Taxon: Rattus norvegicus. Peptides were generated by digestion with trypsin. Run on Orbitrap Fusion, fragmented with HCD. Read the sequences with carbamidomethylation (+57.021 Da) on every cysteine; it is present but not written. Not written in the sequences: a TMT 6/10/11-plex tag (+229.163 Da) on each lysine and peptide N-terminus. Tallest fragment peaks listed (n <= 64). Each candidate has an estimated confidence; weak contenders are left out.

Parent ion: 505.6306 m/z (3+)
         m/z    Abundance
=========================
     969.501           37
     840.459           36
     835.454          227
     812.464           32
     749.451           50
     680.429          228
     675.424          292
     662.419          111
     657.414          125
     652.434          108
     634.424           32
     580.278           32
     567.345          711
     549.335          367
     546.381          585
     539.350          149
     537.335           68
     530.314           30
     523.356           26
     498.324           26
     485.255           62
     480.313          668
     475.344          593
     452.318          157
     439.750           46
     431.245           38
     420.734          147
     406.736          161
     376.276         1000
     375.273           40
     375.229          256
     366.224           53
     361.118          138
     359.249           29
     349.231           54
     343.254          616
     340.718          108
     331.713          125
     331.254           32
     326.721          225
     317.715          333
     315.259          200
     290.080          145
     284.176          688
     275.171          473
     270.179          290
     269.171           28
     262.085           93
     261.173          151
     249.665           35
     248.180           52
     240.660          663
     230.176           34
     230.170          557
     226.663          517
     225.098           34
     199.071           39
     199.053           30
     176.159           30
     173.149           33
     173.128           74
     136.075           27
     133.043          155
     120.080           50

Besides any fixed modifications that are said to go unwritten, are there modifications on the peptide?
No, none.

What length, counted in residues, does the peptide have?
The peptide is 9 residues long.

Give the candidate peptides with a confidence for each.
LHSLCEAVK (0.99)

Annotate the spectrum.
376.276: y1, 567.345: b3, 284.176: b3^2, 480.313: b2, 240.660: b2^2, 343.254: b1, 475.344: y2, 546.381: y3, 230.170: tag ion, 275.171: b3-18^2, 549.335: b3-18, 675.424: y4, 680.429: b4, 835.454: y5, 315.259: a1, 452.318: a2, 133.043: Imm-C(cam), 539.350: a3, 420.734: b5^2, 290.080: internal CE, 361.118: internal CEA, 331.713: b4-18^2, 657.414: y4-18, 662.419: b4-18, 340.718: b4^2, 652.434: a4, 262.085: internal CE-28, 485.255: b6^2, 969.501: b6, 840.459: b5, 225.098: internal HS, 812.464: a5, 359.249: y1-17